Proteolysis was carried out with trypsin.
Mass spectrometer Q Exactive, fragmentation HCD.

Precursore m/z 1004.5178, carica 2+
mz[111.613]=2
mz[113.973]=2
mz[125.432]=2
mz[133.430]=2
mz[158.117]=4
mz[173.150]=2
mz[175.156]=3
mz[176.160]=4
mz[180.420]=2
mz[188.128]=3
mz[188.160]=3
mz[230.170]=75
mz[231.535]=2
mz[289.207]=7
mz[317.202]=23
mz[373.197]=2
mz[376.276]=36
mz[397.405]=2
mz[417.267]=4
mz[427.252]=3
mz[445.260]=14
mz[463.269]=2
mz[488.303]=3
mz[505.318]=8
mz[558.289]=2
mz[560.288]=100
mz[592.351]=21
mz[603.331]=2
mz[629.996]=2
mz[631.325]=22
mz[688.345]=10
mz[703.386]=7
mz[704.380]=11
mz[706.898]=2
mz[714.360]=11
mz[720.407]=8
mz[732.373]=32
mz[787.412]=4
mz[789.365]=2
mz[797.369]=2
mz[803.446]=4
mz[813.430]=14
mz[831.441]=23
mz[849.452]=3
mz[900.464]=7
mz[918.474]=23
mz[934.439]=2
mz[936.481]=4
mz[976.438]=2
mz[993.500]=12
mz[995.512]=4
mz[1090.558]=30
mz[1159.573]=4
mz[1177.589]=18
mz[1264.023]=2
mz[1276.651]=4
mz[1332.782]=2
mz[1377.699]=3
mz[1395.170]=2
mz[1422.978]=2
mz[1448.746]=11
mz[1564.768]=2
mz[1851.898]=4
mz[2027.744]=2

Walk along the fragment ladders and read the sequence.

The precursor ion (m/z 1004.5178, charge 2+) has a neutral mass of 2007.021 Da.

Reading from the C-terminal end, the y series starts at water plus a proton (19.018):
y1 376.276: +357.258 = K(+229.16)
y2 505.318: +129.042 = E
y3 592.351: +87.033 = S
y4 720.407: +128.056 = Q
y5 849.452: +129.045 = E
y6 936.481: +87.029 = S
y7 993.500: +57.019 = G
y8 1090.558: +97.058 = P
y9 1177.589: +87.031 = S
y10 1276.651: +99.062 = V
y11 1377.699: +101.048 = T
y12 1448.746: +71.047 = A
Last y ion to whole peptide (MH+): 559.28 = unidentified residues

b fragments, read from the N-terminus, starting with one proton (1.007):
b1 317.202: +316.195 = S with the terminal +229.16
b2 445.260: +128.058 = Q
b3 560.288: +115.028 = D
b4 631.325: +71.037 = A
b5 732.373: +101.048 = T
b6 831.441: +99.068 = V
b7 918.474: +87.033 = S
b 1159.573: +241.099 = unidentified residues

Match: (+229.16)-SQDATVSPGSEQSEK(+229.16), calculated mass 2007.016 Da.

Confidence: confident
Interpreted peaks:
* 230.170 = cleaved tag
* 289.207 = a1
* 317.202 = b1
* 376.276 = y1
* 417.267 = a2
* 427.252 = b2-H2O
* 445.260 = b2
* 505.318 = y2
* 560.288 = b3
* 592.351 = y3
* 603.331 = a4
* 631.325 = b4
* 703.386 = y4-NH3
* 704.380 = a5
* 714.360 = b5-H2O
* 720.407 = y4
* 732.373 = b5
* 803.446 = a6
* 813.430 = b6-H2O
* 831.441 = b6
* 849.452 = y5
* 900.464 = b7-H2O
* 918.474 = b7
* 936.481 = y6
* 993.500 = y7
* 995.512 = precursor-H2O²⁺
* 1090.558 = y8
* 1159.573 = b10
* 1177.589 = y9
* 1276.651 = y10
* 1377.699 = y11
* 1448.746 = y12